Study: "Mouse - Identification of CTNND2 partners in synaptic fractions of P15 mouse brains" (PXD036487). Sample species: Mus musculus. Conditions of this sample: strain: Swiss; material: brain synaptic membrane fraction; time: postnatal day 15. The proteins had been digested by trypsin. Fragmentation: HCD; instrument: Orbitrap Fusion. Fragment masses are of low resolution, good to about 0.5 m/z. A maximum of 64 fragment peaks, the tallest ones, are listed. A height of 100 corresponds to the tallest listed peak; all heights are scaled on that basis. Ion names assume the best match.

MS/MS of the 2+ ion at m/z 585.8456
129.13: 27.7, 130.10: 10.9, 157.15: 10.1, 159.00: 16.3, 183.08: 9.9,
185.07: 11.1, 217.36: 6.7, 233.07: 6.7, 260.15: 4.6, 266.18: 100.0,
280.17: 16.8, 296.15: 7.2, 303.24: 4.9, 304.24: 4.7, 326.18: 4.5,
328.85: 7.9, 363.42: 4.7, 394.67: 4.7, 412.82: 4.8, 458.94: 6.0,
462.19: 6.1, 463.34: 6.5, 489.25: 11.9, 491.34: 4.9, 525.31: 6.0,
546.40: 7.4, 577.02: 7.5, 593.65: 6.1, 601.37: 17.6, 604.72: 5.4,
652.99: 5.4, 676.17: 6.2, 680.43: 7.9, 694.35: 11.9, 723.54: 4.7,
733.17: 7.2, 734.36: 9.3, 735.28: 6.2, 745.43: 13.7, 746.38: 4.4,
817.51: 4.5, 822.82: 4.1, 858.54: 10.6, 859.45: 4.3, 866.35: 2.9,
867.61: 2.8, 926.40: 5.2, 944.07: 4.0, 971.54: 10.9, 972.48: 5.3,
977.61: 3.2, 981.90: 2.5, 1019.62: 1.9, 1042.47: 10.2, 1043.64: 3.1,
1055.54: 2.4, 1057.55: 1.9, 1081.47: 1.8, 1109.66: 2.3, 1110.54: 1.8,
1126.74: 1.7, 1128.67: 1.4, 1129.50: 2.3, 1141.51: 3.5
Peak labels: 304.24 y2; 546.40 y4; 745.43 y6; 858.54 y7; 971.54 y8; 1042.47 y9; 867.61 b8; 157.15 y1-H2O; 183.08 b2-NH3; 296.15 b3-NH3; 577.02 parent-H2O 2+; 746.38 y6 isotope; 859.45 y7 isotope; 972.48 y8 isotope; 1043.64 y9 isotope
Suggested sequence: KALLQALEER - strong
Modifications: none | Precursor error: -0.1 ppm | Explained intensity: 22% | Bonds covered: 6 of 9 | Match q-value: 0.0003 | Protein match: Vacuolar protein sorting 13D (Vps13d, B1ART2) | Location: 111-120 | Organism: Mus musculus | Neutral mass: 1169.677 Da